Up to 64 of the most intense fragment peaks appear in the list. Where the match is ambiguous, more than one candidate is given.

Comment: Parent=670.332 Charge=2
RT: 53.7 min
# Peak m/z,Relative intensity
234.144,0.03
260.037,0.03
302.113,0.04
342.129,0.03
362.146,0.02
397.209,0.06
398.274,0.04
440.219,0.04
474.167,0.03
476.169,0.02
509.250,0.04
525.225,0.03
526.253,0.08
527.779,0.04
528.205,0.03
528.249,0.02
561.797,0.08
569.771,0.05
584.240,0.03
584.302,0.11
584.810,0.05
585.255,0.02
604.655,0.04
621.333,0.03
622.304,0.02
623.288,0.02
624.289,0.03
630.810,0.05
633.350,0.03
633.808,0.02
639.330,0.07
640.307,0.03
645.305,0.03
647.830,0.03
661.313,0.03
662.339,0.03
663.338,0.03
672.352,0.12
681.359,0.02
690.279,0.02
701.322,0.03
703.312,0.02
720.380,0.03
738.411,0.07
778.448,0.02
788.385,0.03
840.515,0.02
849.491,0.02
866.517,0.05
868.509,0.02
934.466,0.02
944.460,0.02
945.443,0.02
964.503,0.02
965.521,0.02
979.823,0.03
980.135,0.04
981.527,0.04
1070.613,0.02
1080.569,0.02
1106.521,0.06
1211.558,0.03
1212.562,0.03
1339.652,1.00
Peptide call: GDWDKVLEYSK (confidence 0.99)
Modifications: none; Formula: C61H90N14O20; Bond coverage: 8 of 10; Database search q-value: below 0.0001; Neutral mass: 1338.649 Da
Labelled peaks: [(234.144, "y2 +SK"), (397.209, "y3 +Y"), (526.253, "y4 +E"), (639.330, "y5 +L"), (738.411, "y6 +V"), (981.527, "y8 +DK"), (584.302, "y9 2+ +W"), (474.167, "b4"), (701.322, "b6 +KV"), (1106.521, "b9 +LEY"), (621.333, "y5-H2O"), (622.304, "y5-NH3"), (720.380, "y6-H2O"), (964.503, "y8-NH3"), (584.240, "b5-H2O"), (661.313, "precursor-H2O 2+"), (1339.652, "precursor")]

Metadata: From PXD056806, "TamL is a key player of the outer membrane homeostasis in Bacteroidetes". Sample organism: Flavobacterium johnsoniae. Sample details: medium: CYE medium. The proteins were cleaved with trypsin. Instrument | timsTOF Pro.